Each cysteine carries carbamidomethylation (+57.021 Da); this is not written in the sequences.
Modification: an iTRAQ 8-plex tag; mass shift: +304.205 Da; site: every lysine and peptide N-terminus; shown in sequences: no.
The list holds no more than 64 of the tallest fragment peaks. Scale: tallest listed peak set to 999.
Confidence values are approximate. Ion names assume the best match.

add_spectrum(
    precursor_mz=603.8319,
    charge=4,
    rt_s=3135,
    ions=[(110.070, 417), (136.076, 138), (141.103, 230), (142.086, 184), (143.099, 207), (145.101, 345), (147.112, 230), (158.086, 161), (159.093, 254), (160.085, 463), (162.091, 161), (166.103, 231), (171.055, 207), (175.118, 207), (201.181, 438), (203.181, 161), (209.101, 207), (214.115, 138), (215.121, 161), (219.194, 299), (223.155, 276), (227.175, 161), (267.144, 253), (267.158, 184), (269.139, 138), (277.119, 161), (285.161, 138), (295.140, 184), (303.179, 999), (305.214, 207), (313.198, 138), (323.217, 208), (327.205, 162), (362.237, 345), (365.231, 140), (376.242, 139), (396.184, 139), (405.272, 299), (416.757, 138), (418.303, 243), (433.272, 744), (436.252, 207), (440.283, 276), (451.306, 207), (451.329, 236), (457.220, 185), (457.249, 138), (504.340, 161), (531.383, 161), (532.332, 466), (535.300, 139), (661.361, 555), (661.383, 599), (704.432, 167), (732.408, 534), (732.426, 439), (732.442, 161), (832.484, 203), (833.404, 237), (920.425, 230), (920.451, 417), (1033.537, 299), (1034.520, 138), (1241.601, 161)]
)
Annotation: 110.070 = Imm-H | 175.118 = y1 | 303.179 = y2 | 305.214 = whole tag | 327.205 = int(ALAA) | 362.237 = b1 | 405.272 = a2 | 433.272 = b2 | 504.340 = a3 | 532.332 = b3 | 661.383 = b4 | 732.426 = b5 | 833.404 = y8 | 920.451 = y9 | 1033.537 = y10 | 1241.601 = y12
Assignment: GAVEALAAALAHISGATSVDQR
Chance of being right: 99%
Formula: C96[13C]7H174N31[15N]O34 | Calculated mass: 2411.3075 Da | Precursor error: -3.7 ppm | Backbone bonds with an ion: 11 of 21 | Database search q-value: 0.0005 | Source protein: Nucleolar RNA helicase 2 (Ddx21, Q9JIK5) | Protein positions: 678-699 | Residues whose order the peaks leave open: L6-L10, A11-H12, G15-D20

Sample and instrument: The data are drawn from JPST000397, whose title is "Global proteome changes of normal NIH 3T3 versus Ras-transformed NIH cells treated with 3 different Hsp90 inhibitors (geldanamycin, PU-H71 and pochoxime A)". The sample analysed here came from Mus musculus. Conditions of this sample: material: cultured fibroblast cells; time: 24 h treatment; medium: DMEM with 10% fetal bovine serum; mixed in run: normal NIH-3T3 and Ras-transformed NIH-3T3 cells treated with vehicle (DMSO), geldanamycin, PU-H71 or pochoxime A. Protease used: trypsin. Spectra were acquired on TripleTOF 5600.